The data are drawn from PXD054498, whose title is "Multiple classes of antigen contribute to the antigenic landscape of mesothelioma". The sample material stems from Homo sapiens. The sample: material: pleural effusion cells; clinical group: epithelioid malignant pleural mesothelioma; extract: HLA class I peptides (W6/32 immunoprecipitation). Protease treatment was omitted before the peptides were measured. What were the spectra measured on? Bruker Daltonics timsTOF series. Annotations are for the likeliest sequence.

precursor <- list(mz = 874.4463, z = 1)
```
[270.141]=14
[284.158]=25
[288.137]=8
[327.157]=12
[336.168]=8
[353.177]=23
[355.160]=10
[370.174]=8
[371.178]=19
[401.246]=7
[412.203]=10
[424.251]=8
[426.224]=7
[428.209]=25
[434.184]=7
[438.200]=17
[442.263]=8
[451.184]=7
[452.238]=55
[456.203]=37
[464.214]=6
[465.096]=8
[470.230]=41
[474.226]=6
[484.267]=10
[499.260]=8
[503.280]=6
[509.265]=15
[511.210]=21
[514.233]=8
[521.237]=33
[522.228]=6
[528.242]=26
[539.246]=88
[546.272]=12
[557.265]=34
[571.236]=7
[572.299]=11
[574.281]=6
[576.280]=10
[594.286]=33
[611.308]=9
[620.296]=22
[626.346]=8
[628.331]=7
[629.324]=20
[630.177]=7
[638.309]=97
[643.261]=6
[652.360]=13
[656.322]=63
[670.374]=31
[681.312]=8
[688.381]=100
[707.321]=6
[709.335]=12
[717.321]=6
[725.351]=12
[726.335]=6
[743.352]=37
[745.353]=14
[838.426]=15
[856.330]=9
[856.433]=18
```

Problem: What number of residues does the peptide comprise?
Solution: It contains 9 residues.

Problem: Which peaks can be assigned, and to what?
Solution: 688.381: y_7; 355.160: b_4; 456.203: b_5; 557.265: b_6; 656.322: b_7; 743.352: b_8; 401.246: y_4-H2O; 670.374: y_7-H2O; 438.200: b_5-H2O; 539.246: b_6-H2O; 638.309: b_7-H2O; 725.351: b_8-H2O; 428.209: a_5; 628.331: a_7; 856.433: prec-H2O; 270.141: internal PAT

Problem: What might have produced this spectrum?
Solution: GEPATTVSL
Match confidence: 99%

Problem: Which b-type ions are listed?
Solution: b4, b5, b6, b7 and b8.

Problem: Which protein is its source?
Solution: Mucin-16 (MUC16, Q8WXI7), residues 10816 to 10824.